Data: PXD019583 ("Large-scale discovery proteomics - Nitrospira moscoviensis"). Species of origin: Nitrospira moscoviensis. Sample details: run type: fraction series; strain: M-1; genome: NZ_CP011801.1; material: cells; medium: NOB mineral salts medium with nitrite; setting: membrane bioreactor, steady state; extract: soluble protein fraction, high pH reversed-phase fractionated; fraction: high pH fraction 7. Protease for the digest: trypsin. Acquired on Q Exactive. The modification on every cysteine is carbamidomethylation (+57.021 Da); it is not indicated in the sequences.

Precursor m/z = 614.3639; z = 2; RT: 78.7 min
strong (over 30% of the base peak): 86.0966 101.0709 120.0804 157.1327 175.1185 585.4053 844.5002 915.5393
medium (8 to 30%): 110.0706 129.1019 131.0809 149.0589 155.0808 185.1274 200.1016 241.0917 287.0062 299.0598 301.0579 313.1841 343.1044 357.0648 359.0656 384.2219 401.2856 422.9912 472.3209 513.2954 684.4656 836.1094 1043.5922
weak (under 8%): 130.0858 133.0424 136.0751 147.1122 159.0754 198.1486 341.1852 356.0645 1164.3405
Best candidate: ALQACVLALIR
Match confidence: 0.99
Error: -3.0 ppm
Cleavages seen: 8 of 10
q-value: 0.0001
Taxon: Nitrospira moscoviensis
Precursor neutral mass: 1226.713 Da
Peak labels:
86.0966: L/I immonium
101.0709: Q immonium
157.1327: a2
915.5393: y8
844.5002: y7
585.4053: y5
175.1185: y1
185.1274: b2
472.3209: y4
684.4656: y6
1043.5922: y9
313.1841: b3
200.1016: internal-QA
384.2219: b4
401.2856: y3
133.0424: C(cam) immonium